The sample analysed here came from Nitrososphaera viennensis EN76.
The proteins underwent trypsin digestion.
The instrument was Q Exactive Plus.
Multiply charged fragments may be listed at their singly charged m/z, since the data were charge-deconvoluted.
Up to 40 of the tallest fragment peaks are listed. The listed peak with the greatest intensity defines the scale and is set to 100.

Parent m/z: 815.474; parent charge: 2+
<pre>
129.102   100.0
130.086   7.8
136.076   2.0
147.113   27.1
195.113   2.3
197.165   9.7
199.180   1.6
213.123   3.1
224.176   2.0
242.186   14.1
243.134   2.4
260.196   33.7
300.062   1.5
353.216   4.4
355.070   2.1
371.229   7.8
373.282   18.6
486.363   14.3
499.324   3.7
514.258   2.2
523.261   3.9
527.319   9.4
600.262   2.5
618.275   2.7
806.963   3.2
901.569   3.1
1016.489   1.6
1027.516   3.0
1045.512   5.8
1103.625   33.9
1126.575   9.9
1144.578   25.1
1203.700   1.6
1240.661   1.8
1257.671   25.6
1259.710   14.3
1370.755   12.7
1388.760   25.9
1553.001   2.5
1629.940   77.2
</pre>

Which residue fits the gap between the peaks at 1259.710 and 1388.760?
The two peaks differ by 129.050; this matches glutamate (E), residue mass 129.043.

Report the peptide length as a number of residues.
Peptide length = 15 residues.

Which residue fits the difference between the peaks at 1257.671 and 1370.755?
Observed difference: 113.084. Matching residue: leucine or isoleucine (L/I). Residue mass: 113.084.

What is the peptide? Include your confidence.
* KIEGVSDTNTVIILK (firm)

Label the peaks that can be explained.
y1-18 129.102; precursor 1629.940; y10 1103.625; y2 260.196; y1 147.113; y13 1388.760; b12 1257.671; b11 1144.578; y3 373.282; y4 486.363; y12 1259.710; b2 242.186; b13 1370.755; b11-18 1126.575; b5 527.319; y1-17 130.086; b3 371.229; b10 1045.512; b3-18 353.216; b10^2+ 523.261; a5 499.324; precursor-17^2+ 806.963; y8 901.569; b10-18 1027.516; internal IE 243.134; b10-18^2+ 514.258; b2-18 224.176